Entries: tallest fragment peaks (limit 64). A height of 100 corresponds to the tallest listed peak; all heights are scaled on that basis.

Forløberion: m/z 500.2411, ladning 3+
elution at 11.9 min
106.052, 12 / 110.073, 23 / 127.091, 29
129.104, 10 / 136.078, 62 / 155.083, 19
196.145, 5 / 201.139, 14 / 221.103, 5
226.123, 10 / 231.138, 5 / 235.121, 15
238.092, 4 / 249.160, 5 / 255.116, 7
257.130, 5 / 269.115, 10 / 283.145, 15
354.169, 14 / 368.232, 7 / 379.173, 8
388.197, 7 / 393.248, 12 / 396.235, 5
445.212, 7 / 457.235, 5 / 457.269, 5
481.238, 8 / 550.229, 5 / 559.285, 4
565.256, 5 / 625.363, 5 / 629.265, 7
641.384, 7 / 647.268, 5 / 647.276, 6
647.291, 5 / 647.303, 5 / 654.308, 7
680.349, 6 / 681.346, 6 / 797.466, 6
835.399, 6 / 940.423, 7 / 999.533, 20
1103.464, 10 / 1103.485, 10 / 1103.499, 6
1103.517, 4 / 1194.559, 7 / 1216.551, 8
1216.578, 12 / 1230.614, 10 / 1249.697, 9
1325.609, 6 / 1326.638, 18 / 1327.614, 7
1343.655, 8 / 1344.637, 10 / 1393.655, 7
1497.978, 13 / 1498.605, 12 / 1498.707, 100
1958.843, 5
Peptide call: GPQLYGVHPHGSYS, probability 99%
PTMs: none
Calculated mass: 1497.7001 Da
Mass error: +0.9 ppm
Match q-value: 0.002
Organism: Homo sapiens
Observed mass: 1497.701 Da
Order not shown by the fragments: G6-H8, H10-S12
Interpreted peaks:
y2 269.115
y5 550.229
y6 647.276
y9 940.423
y10 1103.485
y11 1216.578
y12 1344.637
y13 3+ 481.238
b2 155.083
b3 283.145
b5 559.285
b12 1230.614
b13 1393.655
y6-H2O 629.265
y12-H2O 1326.638
y12-NH3 1327.614
b8-NH3 835.399
precursor 1498.707
internal-PHGS 379.173
immonium H 110.073
immonium Y 136.078

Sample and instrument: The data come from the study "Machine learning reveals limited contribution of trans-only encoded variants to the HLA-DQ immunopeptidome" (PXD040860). Derived from Homo sapiens. Conditions of this sample: run type: fraction series; strain: IHW09100; material: HLA-homozygous B lymphoblastoid cells; medium: RPMI with 15% fetal bovine serum and sodium pyruvate; extract: HLA-DQ-bound peptides (SPVL3 antibody affinity eluate); fraction: RP-HPLC fraction 18. No protease was used to prepare these peptides. Mass spectrometer: TripleTOF 5600.